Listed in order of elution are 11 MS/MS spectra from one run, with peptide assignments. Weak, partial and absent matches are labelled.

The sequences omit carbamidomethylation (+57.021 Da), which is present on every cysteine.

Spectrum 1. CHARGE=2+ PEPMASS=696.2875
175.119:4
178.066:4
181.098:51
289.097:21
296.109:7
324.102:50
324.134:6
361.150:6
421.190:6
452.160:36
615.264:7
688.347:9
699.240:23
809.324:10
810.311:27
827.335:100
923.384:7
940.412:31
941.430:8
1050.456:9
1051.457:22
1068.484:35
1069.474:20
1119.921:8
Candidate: YCQLPTGECNK with a sodium ion in place of a proton (+21.982 Da) (unlocalised), probability 40%
Precursor neutral mass: 1390.560 Da
Fragment ions:
y7	827.335
b2	324.102
b3	452.160
y9	1068.484
y8	940.412
y7-NH3	810.311
y9-NH3	1051.457
internal-CQ	289.097
y7-H2O	809.324
y9-H2O	1050.456
y8-NH3	923.384
a2	296.109
y3	421.190

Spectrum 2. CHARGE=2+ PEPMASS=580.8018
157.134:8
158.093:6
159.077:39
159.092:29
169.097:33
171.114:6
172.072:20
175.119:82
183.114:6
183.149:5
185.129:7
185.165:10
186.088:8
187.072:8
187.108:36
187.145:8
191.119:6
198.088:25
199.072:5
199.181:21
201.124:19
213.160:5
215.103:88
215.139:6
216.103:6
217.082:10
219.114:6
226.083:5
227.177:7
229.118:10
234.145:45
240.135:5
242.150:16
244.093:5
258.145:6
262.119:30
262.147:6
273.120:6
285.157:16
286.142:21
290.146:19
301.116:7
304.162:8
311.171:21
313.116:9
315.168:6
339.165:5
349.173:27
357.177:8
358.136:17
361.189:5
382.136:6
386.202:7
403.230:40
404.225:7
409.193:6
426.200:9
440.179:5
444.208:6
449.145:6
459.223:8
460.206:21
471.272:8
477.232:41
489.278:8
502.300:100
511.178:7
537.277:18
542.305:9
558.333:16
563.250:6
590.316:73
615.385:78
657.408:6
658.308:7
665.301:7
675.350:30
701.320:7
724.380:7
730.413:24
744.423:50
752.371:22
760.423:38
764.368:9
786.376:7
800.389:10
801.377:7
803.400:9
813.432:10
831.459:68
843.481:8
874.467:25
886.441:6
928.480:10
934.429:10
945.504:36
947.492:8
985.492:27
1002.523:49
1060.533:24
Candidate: VDANGIIQDSK isolated at M+1, probability 99%
Share of listed intensity explained: 31% | From protein: NifU like N terminal domain, iron (THAPSDRAFT_36099, B8C7U0) | Residues: 48-58 | Precursor neutral mass: 1159.589 Da (M+1 peak) | Order not shown by the fragments: G5-I6, S10-K11
Fragment ions:
b2	215.103
y5	590.316
y2	234.145
y4	477.232
y7	760.423
a2	187.108
y9	945.504
y3	349.173
y8	874.467
y10	1060.533
y4-NH3	460.206
b3	286.142
internal-DANG	358.136
internal-NGI	285.157
y9-NH3	928.480
internal-IQD	357.177
y4-H2O	459.223
internal-DAN	301.116
internal-IQDS	444.208
a3	258.145
b5-NH3	440.179

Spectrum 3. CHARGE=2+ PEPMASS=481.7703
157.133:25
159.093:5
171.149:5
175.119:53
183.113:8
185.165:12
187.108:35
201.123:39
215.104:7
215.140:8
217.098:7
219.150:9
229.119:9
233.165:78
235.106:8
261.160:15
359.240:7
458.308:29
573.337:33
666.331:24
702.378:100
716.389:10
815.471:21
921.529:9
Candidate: FLEDVLAR, probability 99%
Share of listed intensity explained: 64% | From protein: RL17, ribosomal protein 17-like 60S large ribosomal subunit (RL17, B8BY08) | Residues: 47-54 | Precursor neutral mass: 961.526 Da | Order not shown by the fragments: F1-L2, L6-A7
Fragment ions:
y6	702.378
a2	233.165
y1	175.119
internal-DV-CO	187.108
y5	573.337
y4	458.308
b2	261.160
y3	359.240
internal-DV	215.104

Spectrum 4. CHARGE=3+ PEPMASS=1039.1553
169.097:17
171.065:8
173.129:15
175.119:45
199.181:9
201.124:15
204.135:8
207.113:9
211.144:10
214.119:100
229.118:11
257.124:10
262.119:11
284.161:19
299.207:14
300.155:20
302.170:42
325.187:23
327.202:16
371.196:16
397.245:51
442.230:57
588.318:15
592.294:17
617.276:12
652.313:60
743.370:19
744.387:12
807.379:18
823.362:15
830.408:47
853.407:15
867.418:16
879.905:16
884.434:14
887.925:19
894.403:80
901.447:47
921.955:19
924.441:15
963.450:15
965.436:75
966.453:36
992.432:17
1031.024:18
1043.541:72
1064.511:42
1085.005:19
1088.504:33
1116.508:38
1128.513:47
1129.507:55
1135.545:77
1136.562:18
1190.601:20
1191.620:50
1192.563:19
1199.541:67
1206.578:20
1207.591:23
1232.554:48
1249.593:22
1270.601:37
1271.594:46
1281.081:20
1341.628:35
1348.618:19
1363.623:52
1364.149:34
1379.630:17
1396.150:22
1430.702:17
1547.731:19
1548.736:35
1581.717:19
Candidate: AAAIDINNTGPGDFPLNAAAAYASSQM[+15.9949]AAQR plus a sodium ion in place of a proton (+21.982 Da), site not determined, probability 90%
From protein: Uncharacterized protein (THAPSDRAFT_24512, B8CAG8) | Residues: 117-147 | Precursor neutral mass: 3114.444 Da
Fragment ions:
b3	214.119
y8	894.403
y11-CH4SO	1135.545
y9	965.436
y11	1199.541
b5	442.230
y10 13C	1129.507
b13	1232.554
y10	1128.513
y9-CH4SO	901.447
y8-CH4SO	830.408
y12 13C	1271.594
y1	175.119
y10-CH4SO	1064.511
y22^2+	1116.508
y12	1270.601
y13	1341.628
internal-PLN	325.187
internal-AID	300.155
y25^2+	1281.081
y7	807.379
y5	592.294
b14	1379.630
b4	327.202
b9-NH3	867.418
internal-AAID	371.196
b10-NH3	924.441
b9	884.434
a4	299.207
internal-NAA	257.124

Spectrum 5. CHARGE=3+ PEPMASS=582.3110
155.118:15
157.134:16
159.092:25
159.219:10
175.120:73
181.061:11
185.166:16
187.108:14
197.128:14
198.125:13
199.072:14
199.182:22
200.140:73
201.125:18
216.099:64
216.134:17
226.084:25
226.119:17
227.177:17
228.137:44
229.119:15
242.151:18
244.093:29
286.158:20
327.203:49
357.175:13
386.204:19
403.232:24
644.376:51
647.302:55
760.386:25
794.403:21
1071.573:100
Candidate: NELTSKPTILDEIDR isolated at M+1, probability 75% or NEITSKPTILDEIDR isolated at M+1, probability 20%
These differ only by I and L, which have the same mass.
Precursor neutral mass: 1743.911 Da (M+1 peak)
Fragment ions, taking the likeliest candidate:
y9	1071.573
y1	175.120
a2	216.099
y5	647.302
internal-KPT	327.203
b2	244.093
b2-H2O	226.084
y6	760.386
y3	403.232
internal-IL-CO	199.182
y3-NH3	386.204
internal-LD-CO	201.125
internal-SK	216.134
internal-IL	227.177
internal-LD	229.119
internal-SK-H2O	198.125
b3	357.175

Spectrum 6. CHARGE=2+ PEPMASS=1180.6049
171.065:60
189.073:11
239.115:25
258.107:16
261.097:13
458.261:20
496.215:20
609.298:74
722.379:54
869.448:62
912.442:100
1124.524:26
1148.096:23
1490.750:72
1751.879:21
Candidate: THQELIFPVVAPDPENNPDVK isolated at M+1, probability 90%
Share of listed intensity explained: 79% | From protein: Cytochrome f (petA, A0T0R9) | Residues: 152-172 | Precursor neutral mass: 2359.195 Da (M+1 peak) | Order not shown by the fragments: T1-H2, Q3-E4, P8-A11, P12-D13, P14-N17, P18-K21
Fragment ions:
y8	912.442
b5	609.298
y14	1490.750
b7	869.448
b6	722.379
y10	1124.524
b2	239.115
b4	496.215
y4	458.261
internal-QE	258.107

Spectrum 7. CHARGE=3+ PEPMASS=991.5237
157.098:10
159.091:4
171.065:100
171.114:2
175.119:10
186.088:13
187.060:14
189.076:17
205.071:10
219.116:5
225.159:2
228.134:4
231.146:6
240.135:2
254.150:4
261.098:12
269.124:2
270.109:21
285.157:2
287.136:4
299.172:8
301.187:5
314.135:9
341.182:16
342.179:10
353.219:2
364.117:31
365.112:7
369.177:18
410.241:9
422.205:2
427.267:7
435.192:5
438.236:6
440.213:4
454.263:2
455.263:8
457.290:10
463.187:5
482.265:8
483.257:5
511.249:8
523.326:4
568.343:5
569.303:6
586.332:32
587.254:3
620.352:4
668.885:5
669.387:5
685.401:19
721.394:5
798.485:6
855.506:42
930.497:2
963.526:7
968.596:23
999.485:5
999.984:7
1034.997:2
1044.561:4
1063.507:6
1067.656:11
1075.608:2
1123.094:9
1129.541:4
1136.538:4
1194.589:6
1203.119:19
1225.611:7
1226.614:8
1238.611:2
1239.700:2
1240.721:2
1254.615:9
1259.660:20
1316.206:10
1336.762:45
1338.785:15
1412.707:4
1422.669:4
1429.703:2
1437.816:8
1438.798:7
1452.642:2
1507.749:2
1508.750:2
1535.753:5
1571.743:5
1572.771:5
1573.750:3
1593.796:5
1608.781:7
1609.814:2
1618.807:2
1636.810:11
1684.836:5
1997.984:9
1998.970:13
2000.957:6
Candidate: GVGQIICGTVEQGTLTPGDVIGIVPSNLR and a sodium ion in place of a proton (+21.982 Da), position not fixed by the fragments, probability 90%
From protein: Translation elongation factor alpha (THAPSDRAFT_41829, B8C995) | Residues: 265-293 | Precursor neutral mass: 2971.549 Da
Fragment ions:
y13	1336.762
y8	855.506
y5	586.332
y9	968.596
internal-PGD	270.109
y24^2+	1259.660
y23^2+	1203.119
y6	685.401
internal-PGDV	369.177
b16	1636.810
y10	1067.656
y1	175.119
b2	157.098
b4	342.179
y25^2+	1316.206
y22^2+	1123.094
b5	455.263
internal-PGDVI	482.265
internal-GQI	299.172
y14	1437.816
a5	427.267
y7	798.485
y5-NH3	569.303
y23-NH3^2+	1194.589
b5-NH3	438.236
y13^2+ 13C	669.387
b6	568.343
y13^2+	668.885
b15	1535.753
b14	1422.669
y12^2+	620.352
b11	1136.538
internal-QGT	287.136
b16-H2O	1618.807
internal-QGT-H2O	269.124
a15 13C	1508.750
y12	1239.700
a15	1507.749
y5-NH3^2+	285.157

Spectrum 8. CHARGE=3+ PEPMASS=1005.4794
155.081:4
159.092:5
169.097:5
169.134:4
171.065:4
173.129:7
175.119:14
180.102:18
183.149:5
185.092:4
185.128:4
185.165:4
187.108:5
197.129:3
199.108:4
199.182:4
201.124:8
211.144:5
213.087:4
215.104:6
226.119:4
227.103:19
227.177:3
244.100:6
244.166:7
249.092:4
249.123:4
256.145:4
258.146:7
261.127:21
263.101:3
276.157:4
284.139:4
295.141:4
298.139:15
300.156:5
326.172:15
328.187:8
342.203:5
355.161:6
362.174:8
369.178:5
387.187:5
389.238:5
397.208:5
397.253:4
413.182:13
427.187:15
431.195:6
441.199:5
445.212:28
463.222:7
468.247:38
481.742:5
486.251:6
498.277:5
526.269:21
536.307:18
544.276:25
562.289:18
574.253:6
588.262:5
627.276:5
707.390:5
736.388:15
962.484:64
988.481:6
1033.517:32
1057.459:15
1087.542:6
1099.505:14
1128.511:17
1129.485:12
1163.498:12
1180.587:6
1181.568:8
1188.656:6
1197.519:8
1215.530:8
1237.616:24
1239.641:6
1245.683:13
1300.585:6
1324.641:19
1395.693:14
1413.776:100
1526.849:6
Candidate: LM[+15.9949]TTVPLDDFGPWEASGFAPEAEFLEK isolated at M+1, probability 99%
Share of listed intensity explained: 41% | From protein: Uncharacterized protein (THAPSDRAFT_20812, B8BQT6) | Residues: 102-128 | Precursor neutral mass: 3013.416 Da (M+1 peak) | Order not shown by the fragments: L1-M2, P6-E14, P20-E21, A22-E23, E26-K27
Fragment ions:
y8	962.484
y9	1033.517
b4-H2O	445.212
b5-H2O	544.276
y11	1237.616
b2	261.127
y12	1324.641
y4	536.307
b5	562.289
internal-PLD	326.172
internal-APE	298.139
y6	736.388
y13	1395.693
internal-PWE	413.182
b3	362.174
b4	463.222
y2-H2O	258.146
y10	1180.587
internal-PEAEF	574.253
y8^2+	481.742
internal-APEA	369.178
Imm-W	159.092
y3	389.238
internal-PLDDF	588.262
internal-PLDD	441.199
y2	276.157
b2-CH4SO	197.129

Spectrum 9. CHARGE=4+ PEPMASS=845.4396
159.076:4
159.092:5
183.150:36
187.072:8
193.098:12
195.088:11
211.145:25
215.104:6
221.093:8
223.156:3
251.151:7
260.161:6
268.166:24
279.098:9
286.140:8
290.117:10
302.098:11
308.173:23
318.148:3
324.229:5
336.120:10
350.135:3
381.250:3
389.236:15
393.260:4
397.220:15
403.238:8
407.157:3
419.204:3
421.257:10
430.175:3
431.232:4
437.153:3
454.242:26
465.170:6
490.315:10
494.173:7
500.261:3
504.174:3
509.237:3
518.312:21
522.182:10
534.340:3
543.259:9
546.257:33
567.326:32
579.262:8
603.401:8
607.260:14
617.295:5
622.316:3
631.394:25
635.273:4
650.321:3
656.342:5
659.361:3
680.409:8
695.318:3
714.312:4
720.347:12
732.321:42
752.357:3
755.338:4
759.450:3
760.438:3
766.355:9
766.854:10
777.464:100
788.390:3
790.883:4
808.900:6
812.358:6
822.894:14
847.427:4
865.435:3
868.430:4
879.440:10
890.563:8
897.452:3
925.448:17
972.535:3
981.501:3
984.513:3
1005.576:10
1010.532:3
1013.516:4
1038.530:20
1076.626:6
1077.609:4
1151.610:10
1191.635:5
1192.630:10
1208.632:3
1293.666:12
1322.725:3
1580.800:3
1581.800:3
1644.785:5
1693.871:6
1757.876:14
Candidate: AAMM[+31.9898]GILGLM[+15.9949]VHEEIIPLGYDADLPIIGHLQ, probability 55% or AAM[+31.9898]MGILGLM[+15.9949]VHEEIIPLGYDADLPIIGHLQ, probability 30%
Too few site-determining ions to place the modification firmly.
Precursor neutral mass: 3377.729 Da
Fragment ions, taking the likeliest candidate:
y7	777.464
internal-PLGYD	546.257
y5	567.326
y4	454.242
internal-PIIGHL	631.394
internal-PLG	268.166
internal-IGH	308.173
internal-PIIGH	518.312
y3	397.220
y7^2+	389.236
b6	607.260
b15^2+	822.894
b16	1757.876
b7	720.347
internal-DAD	302.098
internal-GYD	336.120
b14^2+ 13C	766.854
internal-IIGH	421.257
y9	1005.576
b16^2+	879.440
b14^2+	766.355
y6	680.409
a6	579.262
b5	494.173
b16-CH4SO	1693.871
y2	260.161
y10	1076.626
b15	1644.785
internal-PLGYDA	617.295
y11	1191.635
internal-IIP	324.229
internal-LGLM[+15.9949]	431.232
b4	437.153
internal-HEEI	509.237
y7-NH3	760.438
internal-IPLG	381.250
internal-YDA	350.135
internal-GYDA	407.157
b18^2+	984.513
internal-GLM[+15.9949]	318.148

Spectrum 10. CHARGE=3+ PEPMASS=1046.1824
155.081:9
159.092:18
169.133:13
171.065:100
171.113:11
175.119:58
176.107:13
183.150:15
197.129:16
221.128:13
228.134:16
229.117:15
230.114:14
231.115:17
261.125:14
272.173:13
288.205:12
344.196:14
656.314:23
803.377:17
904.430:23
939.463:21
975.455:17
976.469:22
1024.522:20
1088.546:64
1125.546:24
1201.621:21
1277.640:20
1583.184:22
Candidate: FTLDGNTIDAEVTQTAEGALLATFGGETHR isolated at M+1, probability 60%
Precursor neutral mass: 3135.525 Da (M+1 peak)
Fragment ions:
y10	1088.546
y1	175.119
y8	904.430
y6	656.314
y11	1201.621
y9	975.455
b2-H2O	231.115
y7	803.377
b3-H2O	344.196
a2	221.128

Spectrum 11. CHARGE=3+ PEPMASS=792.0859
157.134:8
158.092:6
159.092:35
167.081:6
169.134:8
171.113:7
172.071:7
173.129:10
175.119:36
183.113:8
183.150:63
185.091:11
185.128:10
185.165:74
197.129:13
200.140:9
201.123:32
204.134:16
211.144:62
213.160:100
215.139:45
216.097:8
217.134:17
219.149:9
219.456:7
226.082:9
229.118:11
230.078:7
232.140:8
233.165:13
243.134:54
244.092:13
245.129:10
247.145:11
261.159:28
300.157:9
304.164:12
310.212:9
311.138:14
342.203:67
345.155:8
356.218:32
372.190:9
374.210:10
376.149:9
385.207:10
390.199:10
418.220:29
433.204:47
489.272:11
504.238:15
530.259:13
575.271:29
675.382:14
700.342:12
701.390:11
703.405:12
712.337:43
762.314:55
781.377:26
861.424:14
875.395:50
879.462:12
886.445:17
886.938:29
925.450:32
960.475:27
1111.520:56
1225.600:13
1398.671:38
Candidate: VLELFPLYSSIWNVHAAGGDGK isolated at M+1, probability 99%
Share of listed intensity explained: 42% | From protein: V-type proton ATPase subunit (VAT3, B8CC80) | Residues: 285-306 | Precursor neutral mass: 2373.236 Da (M+1 peak) | Order not shown by the fragments: V1-L2, L4-F5, P6-L7, S9-I11, N13-V14, G18-D20, G21-K22
Fragment ions:
b2	213.160
a2	185.165
b3	342.203
y11	1111.520
y5	433.204
y8	712.337
y14	1398.671
Imm-W	159.092
y10	925.450
internal-LEL	356.218
y7	575.271
y15^2+	781.377
y17^2+	886.445
y2	204.134
y6	504.238
internal-PLY	374.210
internal-ELF	390.199
internal-ELF-H2O	372.190
internal-GGD	230.078

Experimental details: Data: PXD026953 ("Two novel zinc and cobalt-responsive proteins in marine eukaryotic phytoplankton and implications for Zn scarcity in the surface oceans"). The study asks how marine diatoms respond at the proteome level to scarce zinc and cobalt, and identifies two Zn/Co responsive proteins (ZCRP-A and ZCRP-B). In this dataset, Thalassiosira pseudonana cultures grown with added zinc (no cobalt) or with a range of added cobalt (no zinc) were analysed by label-free global proteomics. Recorded for this sample: organism: Thalassiosira pseudonana; strain: CCMP1335; material: whole cells; treatment: cobalt added (no zinc); time: log phase; medium: EDTA-buffered trace metal seawater medium. Enzyme used for proteolysis: trypsin. Acquired on Q Exactive.